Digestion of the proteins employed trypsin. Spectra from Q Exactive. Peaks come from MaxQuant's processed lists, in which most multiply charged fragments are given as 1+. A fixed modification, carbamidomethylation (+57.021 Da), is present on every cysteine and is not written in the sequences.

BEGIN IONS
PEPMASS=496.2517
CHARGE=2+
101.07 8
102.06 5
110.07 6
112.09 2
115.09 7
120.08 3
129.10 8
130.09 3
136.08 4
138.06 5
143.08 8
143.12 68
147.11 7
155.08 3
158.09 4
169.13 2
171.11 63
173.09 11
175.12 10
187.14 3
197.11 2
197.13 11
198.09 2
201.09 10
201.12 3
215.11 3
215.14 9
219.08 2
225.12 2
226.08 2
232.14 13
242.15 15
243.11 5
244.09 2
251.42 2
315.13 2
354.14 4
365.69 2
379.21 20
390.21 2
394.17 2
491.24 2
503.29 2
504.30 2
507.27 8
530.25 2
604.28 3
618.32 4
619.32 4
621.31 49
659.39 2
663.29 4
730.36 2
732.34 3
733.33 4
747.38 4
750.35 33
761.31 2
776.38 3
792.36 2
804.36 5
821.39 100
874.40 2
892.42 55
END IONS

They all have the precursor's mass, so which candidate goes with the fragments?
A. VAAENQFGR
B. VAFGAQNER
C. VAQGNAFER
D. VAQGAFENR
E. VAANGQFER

VAAENQFGR (A). Matched b and y fragment ions: 10 for A, 4 for B, 4 for C, 4 for D and 6 for E.

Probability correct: 99%
Annotation:
imm Q	101.07
imm E	102.06
imm R-NH3	112.09
internal-AA-CO	115.09
imm F	120.08
internal-AA	143.08
a2	143.12
y1-NH3	158.09
b2	171.11
internal-AE-CO	173.09
y1	175.12
internal-AE	201.09
y2-NH3	215.11
internal-EN-H2O	226.08
y2	232.14
b3	242.15
internal-NQ	243.11
internal-EN	244.09
internal-AEN	315.13
y3	379.21
y4	507.27
y5-NH3	604.28
y5	621.31
y6-H2O	732.34
y6	750.35
y7-NH3	804.36
y7	821.39
y8	892.42